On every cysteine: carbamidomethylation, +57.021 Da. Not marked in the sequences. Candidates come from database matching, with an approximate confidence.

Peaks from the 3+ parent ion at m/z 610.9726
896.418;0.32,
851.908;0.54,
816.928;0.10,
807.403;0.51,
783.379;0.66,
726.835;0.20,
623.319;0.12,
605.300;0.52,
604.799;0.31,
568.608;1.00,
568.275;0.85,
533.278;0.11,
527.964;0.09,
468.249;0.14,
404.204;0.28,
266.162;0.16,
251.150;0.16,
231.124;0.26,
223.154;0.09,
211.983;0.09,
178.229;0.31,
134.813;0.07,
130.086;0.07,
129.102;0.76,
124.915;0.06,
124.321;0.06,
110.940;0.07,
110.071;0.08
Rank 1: KHIEDSGEKPNTFSNK (very likely)
Modified residues: none; Chemical formula: C78H123N23O28; Precursor mass error: +2.8 ppm; Explained intensity: 85%; Source protein: Secretogranin-1 (Chgb, P16014); Taxon: Mus musculus; Neutral mass: 1829.896 Da
Peak labels: {"110.071": "imm(H)", "129.102": "y1-H2O", "130.086": "y1-NH3", "223.154": "internal HI-CO", "251.150": "internal HI", "266.162": "b2", "404.204": "y7 2+", "468.249": "y8 2+", "568.275": "y15 3+", "568.608": "y15 3+ isotope", "604.799": "y11 2+", "605.300": "precursor-NH3 3+", "623.319": "b5", "726.835": "y13 2+", "783.379": "y14 2+", "807.403": "y7", "851.908": "y15 2+", "896.418": "b8"}

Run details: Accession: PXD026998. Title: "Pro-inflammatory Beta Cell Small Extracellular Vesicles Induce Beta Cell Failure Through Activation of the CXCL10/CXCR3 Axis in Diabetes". The biological material was derived from Mus musculus. Experimental condition: strain: MIN6; material: small extracellular vesicles from beta cells. Proteins were subjected to digestion with trypsin. Which instrument and fragmentation? Orbitrap Fusion Lumos and HCD.